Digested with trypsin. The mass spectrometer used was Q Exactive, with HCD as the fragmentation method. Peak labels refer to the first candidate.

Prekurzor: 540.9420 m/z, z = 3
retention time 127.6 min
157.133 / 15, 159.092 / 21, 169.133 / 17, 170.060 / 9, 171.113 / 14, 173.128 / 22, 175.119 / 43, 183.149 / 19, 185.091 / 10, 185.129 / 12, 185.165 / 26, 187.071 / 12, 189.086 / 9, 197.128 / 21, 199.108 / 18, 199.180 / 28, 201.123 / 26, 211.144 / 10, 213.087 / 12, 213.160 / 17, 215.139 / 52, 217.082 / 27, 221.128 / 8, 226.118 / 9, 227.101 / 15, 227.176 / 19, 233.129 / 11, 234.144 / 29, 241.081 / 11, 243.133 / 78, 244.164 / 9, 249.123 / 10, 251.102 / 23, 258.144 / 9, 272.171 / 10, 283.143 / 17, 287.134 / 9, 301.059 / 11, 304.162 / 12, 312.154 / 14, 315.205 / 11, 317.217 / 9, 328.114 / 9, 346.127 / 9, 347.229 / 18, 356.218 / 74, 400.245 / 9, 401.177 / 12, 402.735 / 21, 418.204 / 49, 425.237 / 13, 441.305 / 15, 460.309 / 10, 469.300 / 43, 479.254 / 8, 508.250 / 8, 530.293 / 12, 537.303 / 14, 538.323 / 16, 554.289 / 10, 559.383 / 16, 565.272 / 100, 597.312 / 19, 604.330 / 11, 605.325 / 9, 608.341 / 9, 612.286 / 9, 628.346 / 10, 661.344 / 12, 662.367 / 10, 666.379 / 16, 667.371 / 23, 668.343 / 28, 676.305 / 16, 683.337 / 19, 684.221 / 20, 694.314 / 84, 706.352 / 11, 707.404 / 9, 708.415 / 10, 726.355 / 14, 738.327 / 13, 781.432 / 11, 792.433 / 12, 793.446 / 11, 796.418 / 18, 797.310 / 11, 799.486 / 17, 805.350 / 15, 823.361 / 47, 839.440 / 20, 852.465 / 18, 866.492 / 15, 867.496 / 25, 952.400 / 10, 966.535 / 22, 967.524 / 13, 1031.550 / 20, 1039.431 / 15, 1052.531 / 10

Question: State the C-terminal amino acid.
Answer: Arginine (R).

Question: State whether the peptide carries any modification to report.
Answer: No, none to report.

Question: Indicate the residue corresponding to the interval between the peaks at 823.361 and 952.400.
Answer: They sit 129.039 apart, and that matches glutamate (E) (residue mass 129.043).

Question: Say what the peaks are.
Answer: 175.119 y1 +R | 304.162 y2 +E | 418.204 y3 +N | 565.272 y4 +F | 283.143 y4^2 | 694.314 y5 +E | 823.361 y6 +E | 952.400 y7 +E | 1039.431 y8 +S | 243.133 b2 +IE | 356.218 b3 +L | 469.300 b4 +L | 287.134 y2-17 | 401.177 y3-17 | 676.305 y5-18 | 805.350 y6-18 | 215.139 a2 | 441.305 a4 | 328.114 int(SEE-18) | 346.127 int(SEE)

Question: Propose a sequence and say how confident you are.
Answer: IELLISEEEFNER
Estimated probability: 99%
Lower-ranked matches: none close
Looks chimeric with: GGGISAQAEAIMYGVAK (3+, m/z 541.61): 317.217 y3 | 537.303 y5 | 668.343 y6 | 781.432 y7 | 852.465 y8